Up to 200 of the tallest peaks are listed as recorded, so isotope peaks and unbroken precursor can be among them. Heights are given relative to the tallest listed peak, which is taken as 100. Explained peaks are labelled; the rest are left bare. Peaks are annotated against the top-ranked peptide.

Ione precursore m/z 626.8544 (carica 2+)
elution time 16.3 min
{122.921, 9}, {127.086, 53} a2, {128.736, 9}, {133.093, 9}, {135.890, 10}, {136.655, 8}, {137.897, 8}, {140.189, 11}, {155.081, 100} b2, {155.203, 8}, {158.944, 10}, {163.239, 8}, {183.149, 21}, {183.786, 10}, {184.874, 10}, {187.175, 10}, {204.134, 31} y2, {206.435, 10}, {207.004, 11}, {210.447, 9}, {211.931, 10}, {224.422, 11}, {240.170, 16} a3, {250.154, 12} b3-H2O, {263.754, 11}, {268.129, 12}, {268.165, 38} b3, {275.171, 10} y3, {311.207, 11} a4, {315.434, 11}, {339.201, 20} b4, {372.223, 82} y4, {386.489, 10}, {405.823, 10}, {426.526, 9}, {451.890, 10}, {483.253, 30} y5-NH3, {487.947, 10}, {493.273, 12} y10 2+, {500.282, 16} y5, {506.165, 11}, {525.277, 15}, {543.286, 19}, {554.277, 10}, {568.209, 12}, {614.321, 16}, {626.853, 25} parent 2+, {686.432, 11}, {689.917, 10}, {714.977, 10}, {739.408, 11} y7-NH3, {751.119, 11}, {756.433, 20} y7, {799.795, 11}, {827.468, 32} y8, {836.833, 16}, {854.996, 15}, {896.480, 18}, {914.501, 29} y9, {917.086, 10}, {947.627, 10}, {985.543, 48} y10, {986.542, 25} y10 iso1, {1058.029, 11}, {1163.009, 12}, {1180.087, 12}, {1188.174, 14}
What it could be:
1. GPIASAQKQPAGK	secure, 99%
Modified residues: none
Formula: C54H93N17O17
Calculated mass: 1251.6935 Da
Explained intensity: 54%
Backbone bonds with an ion: 9 of 12
Protein's organism: Homo sapiens
Measured neutral mass: 1251.694 Da
Order taken from the database: G1-P2, Q7-K8, G12-K13

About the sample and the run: Sample: Homo sapiens. Sample details: clinical group: histologically normal; time: fetal; material: testis; extract: basic reversed-phase peptide fractionation; method: basic reversed-phase fractionation, LTQ Orbitrap Elite; fraction: 12. Precursor fragmentation: HCD.